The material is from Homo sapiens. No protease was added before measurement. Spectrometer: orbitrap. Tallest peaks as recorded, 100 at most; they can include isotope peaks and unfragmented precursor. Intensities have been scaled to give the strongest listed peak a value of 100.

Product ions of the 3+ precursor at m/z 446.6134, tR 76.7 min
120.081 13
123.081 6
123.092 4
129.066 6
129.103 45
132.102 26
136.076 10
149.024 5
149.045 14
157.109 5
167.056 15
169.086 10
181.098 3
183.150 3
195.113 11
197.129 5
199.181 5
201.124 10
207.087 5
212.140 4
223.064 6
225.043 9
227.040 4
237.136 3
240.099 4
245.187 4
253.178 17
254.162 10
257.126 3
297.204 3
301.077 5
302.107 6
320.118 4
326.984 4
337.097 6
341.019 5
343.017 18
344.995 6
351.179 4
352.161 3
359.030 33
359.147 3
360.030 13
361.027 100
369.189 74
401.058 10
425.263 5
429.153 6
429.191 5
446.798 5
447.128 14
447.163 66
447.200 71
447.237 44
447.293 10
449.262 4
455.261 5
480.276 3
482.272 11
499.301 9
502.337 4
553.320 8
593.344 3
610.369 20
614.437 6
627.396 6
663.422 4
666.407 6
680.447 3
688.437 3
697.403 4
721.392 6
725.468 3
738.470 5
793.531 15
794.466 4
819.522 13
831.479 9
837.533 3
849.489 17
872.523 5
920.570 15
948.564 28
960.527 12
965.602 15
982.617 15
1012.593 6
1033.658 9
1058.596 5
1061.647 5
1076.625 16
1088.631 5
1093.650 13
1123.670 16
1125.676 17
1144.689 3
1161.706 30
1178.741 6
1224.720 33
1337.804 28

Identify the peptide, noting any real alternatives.
RPDIKKVQQLL (confidence 99%)

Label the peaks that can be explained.
132.10	y1
237.14	b2-NH3
245.19	y2
254.16	b2
351.18	b3-H2O
352.16	b3-NH3
369.19	b3
482.27	b4
593.34	b5-NH3
610.37	b5
738.47	b6
819.52	b7-H2O
837.53	b7
948.56	b8-NH3
1076.63	b9-NH3
1093.65	b9

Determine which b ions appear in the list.
b2, b3, b4, b5, b6, b7 and b9.

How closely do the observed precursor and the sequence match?
A theoretical m/z of 446.6136 puts the error at -0.5 ppm.

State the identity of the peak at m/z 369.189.
The ion observed at m/z 369.189 is b3. It represents the first 3 residues (RPD), charge 1+.

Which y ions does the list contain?
y1 and y2.